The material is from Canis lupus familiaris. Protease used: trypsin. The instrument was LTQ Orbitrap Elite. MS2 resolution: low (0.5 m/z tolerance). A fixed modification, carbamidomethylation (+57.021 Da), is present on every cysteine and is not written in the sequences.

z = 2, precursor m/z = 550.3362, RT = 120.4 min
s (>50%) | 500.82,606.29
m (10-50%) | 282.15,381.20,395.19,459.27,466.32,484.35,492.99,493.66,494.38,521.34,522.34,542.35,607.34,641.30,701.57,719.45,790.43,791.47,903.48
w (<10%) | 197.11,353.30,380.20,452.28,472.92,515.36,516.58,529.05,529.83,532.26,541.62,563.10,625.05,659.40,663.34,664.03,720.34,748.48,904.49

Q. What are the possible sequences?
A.
- VPLALFGLNR, probability 99%

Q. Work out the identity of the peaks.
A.
* 197.11 = b2
* 282.15 = a3
* 353.30 = a4
* 381.20 = b4
* 452.28 = y8^2
* 459.27 = y4
* 466.32 = a5
* 494.38 = b5
* 500.82 = y9^2
* 606.29 = y5
* 607.34 = y5 isotope
* 641.30 = b6
* 719.45 = y6
* 720.34 = y6 isotope
* 790.43 = y7
* 791.47 = y7 isotope
* 903.48 = y8
* 904.49 = y8 isotope

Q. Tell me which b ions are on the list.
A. b2, b4, b5 and b6.

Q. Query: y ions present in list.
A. y4, y5, y6, y7, y8 and y9.